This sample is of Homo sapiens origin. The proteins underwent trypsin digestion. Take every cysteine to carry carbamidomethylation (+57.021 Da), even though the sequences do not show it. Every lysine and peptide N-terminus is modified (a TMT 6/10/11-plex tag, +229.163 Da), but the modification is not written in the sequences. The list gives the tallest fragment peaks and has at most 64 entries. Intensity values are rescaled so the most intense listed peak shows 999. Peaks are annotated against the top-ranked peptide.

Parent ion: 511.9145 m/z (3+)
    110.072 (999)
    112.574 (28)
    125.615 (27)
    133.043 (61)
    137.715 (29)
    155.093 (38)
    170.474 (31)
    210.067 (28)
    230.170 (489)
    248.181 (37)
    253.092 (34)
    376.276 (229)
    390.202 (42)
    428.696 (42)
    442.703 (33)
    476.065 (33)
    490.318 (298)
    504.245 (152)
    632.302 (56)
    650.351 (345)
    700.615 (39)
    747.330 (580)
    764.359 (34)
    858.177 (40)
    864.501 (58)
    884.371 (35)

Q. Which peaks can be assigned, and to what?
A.
376.276	y1 +K
490.318	y2 +N
650.351	y3 +C
390.202	b1 +C
504.245	b2 +N
632.302	b3 +Q
747.330	b4 +D
442.703	b5^2 +H
253.092	int DH
110.072	immonium H
133.043	immonium C(cam)
230.170	whole tag

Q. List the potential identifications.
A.
1. CNQDHCNK, near certain

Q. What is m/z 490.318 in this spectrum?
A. The peak at m/z 490.318 is the ion y2, which here means the last 2 residues (NK), charge 1+.

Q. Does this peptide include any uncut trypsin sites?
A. No missed cleavages.

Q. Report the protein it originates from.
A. TGF-beta receptor type-1 (TGFBR1, P36897), residues 101 to 108.